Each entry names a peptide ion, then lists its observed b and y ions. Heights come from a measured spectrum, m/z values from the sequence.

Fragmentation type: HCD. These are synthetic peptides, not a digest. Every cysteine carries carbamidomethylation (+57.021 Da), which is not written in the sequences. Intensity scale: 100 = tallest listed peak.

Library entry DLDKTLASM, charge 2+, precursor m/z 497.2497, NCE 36
150.058 = 100% "y1"
229.118 = 19% "b2"
237.090 = 82% "y2"
308.127 = 4% "y3"
344.145 = 5% "b3"
472.240 = 6% "b4"
522.259 = 2% "y5"
573.288 = 9% "b5"
650.354 = 6% "y6"
686.372 = 8% "b6"
757.409 = 11% "b7"
765.381 = 21% "y7"
844.441 = 3% "b8"

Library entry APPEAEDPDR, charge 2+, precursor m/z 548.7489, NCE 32
169.097 = 25% "b2"
175.119 = 10% "y1"
266.150 = 2% "b3"
387.199 = 47% "y3"
395.193 = 3% "b4"
464.704 = 20% "y8(2+)"
466.230 = 1% "b5"
502.226 = 4% "y4"
513.230 = 62% "y9(2+)"
631.268 = 4% "y5"
702.305 = 14% "y6"
710.299 = 1% "b7"
831.348 = 8% "y7"
928.401 = 100% "y8"

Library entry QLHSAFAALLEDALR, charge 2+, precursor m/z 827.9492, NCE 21
175.119 = 5% "y1"
242.150 = 4% "b2"
359.240 = 8% "y3"
379.209 = 24% "b3"
466.241 = 9% "b4"
474.267 = 5% "y4"
537.278 = 15% "b5"
603.310 = 9% "y5"
684.346 = 12% "b6"
707.378 = 100% "y13(2+)"
716.394 = 13% "y6"
755.383 = 10% "b7"
763.920 = 6% "y14(2+)"
826.421 = 10% "b8"
829.478 = 11% "y7"
900.515 = 17% "y8"
939.505 = 9% "b9"
971.552 = 20% "y9"
1052.589 = 5% "b10"
1118.620 = 29% "y10"
1181.631 = 3% "b11"
1189.658 = 16% "y11"
1276.690 = 29% "y12"
1413.749 = 9% "y13"

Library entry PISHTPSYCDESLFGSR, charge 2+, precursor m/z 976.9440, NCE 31
175.119 = 5% "y1"
211.144 = 6% "b2"
298.176 = 6% "b3"
319.172 = 7% "y3"
435.235 = 15% "b4"
442.219 = 2% "b8(2+)"
466.241 = 6% "y4"
536.283 = 25% "b5"
666.357 = 10% "y6"
709.306 = 3% "y12(2+)"
759.830 = 5% "y13(2+)"
795.400 = 21% "y7"
828.360 = 6% "y14(2+)"
871.876 = 7% "y15(2+)"
910.427 = 4% "y8"
1070.457 = 8% "y9"
1158.488 = 2% "b10"
1233.521 = 5% "y10"
1320.552 = 8% "y11"
1417.605 = 100% "y12"
1518.653 = 17% "y13"
1742.744 = 2% "y15"

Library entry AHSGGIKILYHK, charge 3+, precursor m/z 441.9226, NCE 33
147.113 = 25% "y1"
209.103 = 100% "b2"
280.663 = 1% "y4(2+)"
284.172 = 44% "y2"
296.135 = 14% "b3"
337.205 = 10% "y5(2+)"
353.157 = 2% "b4"
382.724 = 6% "b8(2+)"
401.253 = 8% "y6(2+)"
410.178 = 36% "b5"
447.235 = 32% "y3"
486.305 = 1% "y8(2+)"
514.816 = 5% "y9(2+)"
523.262 = 43% "b6"
558.332 = 32% "y10(2+)"
560.319 = 51% "y4"
589.327 = 3% "b11(2+)"
626.862 = 3% "y11(2+)"
651.357 = 12% "b7"
673.403 = 36% "y5"
764.441 = 2% "b8"
801.498 = 10% "y6"
877.525 = 2% "b9"
1040.589 = 2% "b10"

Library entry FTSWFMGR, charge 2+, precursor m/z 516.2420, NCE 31
175.119 = 11% "y1"
232.140 = 6% "y2"
249.123 = 18% "b2"
348.668 = 1% "y5(2+)"
363.181 = 15% "y3"
510.249 = 51% "y4"
696.329 = 31% "y5"
783.361 = 100% "y6"
884.408 = 26% "y7"

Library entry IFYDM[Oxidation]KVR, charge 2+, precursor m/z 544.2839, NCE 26
175.119 = 10% "y1"
261.160 = 40% "b2"
274.187 = 6% "y2"
275.163 = 2% "y4(2+)"
332.676 = 1% "y5(2+)"
402.282 = 3% "y3"
414.208 = 51% "y6(2+)"
424.223 = 3% "b3"
487.742 = 77% "y7(2+)"
539.250 = 4% "b4"
549.318 = 14% "y4"
664.345 = 27% "y5"
814.380 = 1% "b6"
827.408 = 100% "y6"
913.449 = 3% "b7"
974.476 = 22% "y7"

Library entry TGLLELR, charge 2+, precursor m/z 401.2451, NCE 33
159.076 = 29% "b2"
175.119 = 25% "y1"
265.668 = 2% "y4(2+)"
272.160 = 12% "b3"
288.203 = 39% "y2"
417.246 = 46% "y3"
530.330 = 100% "y4"
643.414 = 32% "y5"
700.435 = 42% "y6"